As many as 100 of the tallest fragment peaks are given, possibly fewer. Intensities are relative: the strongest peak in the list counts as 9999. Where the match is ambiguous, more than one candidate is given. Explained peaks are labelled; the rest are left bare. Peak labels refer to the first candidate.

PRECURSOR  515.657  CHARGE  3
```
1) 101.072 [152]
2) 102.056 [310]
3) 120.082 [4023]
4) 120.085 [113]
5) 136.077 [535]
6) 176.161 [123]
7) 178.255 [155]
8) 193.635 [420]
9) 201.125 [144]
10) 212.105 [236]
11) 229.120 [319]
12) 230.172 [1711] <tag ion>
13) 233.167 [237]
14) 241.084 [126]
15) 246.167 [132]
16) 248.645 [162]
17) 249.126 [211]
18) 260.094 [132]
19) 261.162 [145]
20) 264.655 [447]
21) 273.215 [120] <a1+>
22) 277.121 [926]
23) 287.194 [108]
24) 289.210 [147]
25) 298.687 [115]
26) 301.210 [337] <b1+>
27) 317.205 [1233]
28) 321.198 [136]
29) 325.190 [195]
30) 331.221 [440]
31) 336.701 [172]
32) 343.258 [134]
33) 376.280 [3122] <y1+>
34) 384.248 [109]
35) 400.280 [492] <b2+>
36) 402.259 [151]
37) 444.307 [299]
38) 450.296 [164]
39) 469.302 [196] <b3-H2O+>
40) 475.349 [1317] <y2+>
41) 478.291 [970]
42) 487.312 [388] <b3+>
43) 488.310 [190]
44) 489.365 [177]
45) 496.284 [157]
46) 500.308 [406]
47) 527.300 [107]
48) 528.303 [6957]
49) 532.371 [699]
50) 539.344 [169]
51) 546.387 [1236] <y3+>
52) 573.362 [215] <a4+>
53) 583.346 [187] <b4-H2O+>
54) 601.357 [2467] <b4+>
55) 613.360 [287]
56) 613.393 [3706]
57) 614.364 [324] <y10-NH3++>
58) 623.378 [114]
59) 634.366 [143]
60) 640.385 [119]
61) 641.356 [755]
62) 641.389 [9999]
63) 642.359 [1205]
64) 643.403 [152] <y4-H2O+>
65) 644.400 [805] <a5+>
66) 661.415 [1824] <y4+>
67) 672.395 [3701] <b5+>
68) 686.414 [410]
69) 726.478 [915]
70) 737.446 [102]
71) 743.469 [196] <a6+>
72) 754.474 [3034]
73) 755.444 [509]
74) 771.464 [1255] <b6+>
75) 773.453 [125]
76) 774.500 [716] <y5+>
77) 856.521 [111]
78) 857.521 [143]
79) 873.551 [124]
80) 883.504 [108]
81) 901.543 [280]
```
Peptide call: [+229.1629]-AVSNAVIDAVK[+229.1629], probability 99%
Formula: C63[13C]8H123N15[15N]2O20; Calculated mass: 1543.9339 Da; Bonds covered: 10 of 10; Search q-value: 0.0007; Protein match: Putative cell wall binding repeat 2-containing protein (Dhaf_4483, B8FWI6); Protein's organism: Desulfitobacterium hafniense; Precursor neutral mass: 1543.949 Da; Cleavage: one end was not made by the enzyme

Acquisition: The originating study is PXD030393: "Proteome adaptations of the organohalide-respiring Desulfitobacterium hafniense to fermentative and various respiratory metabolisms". The sample is from Desulfitobacterium hafniense DCB-2. Conditions of this sample: strain: DCB-2; material: cells; extract: OFF-Gel peptide fraction; fraction: 07. Protease for the digest: trypsin. Instrument: Orbitrap Fusion Lumos (fragmentation by HCD).